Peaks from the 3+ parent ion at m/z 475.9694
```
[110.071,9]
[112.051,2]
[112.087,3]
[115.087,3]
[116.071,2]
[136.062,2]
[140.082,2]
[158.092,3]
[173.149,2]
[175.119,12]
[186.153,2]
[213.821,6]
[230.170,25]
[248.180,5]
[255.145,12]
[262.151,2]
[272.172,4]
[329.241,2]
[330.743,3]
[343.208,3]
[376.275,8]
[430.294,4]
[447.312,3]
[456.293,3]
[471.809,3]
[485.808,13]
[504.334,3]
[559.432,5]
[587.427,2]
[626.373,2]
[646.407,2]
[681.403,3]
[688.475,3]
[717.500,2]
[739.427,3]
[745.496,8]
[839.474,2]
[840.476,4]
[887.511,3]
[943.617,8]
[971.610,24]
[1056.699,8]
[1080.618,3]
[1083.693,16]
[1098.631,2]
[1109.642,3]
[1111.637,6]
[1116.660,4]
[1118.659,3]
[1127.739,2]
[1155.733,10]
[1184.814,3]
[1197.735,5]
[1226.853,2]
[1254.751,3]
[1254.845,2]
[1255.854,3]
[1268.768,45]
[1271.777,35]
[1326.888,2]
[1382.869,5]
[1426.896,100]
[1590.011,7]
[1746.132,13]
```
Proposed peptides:
  (tmt)-K(tmt)TGPQLAPR (0.99)
Precursor mass error: -0.4 ppm
Share of listed intensity explained: 24%
Bond coverage: 7 of 8
Protein match: FHF complex subunit HOOK-interacting protein 1A (FHIP1A, Q05DH4)
Precursor neutral mass: 1424.886 Da
Order not fixed by the main ion series: P4-Q5
Explained peaks:
  112.087 immonium R-NH3
  158.092 y1-NH3
  175.119 y1
  230.170 tag ion
  255.145 y2-NH3
  272.172 y2
  343.208 y3
  456.293 y4
  485.808 b5 2+
  559.432 a1
  587.427 b1
  681.403 y6
  688.475 b2
  717.500 a3
  745.496 b3
  839.474 y8
  1083.693 b6

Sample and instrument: The analysed material came from Homo sapiens. Experimental condition: material: esophageal biopsy; multiplexed: Barrett's esophagus, paired adjacent normal and non-Barrett's control biopsies. Proteins were digested with trypsin. Recorded on Q Exactive HF-X. Charge deconvolution was applied to those fragments whose charge was readable.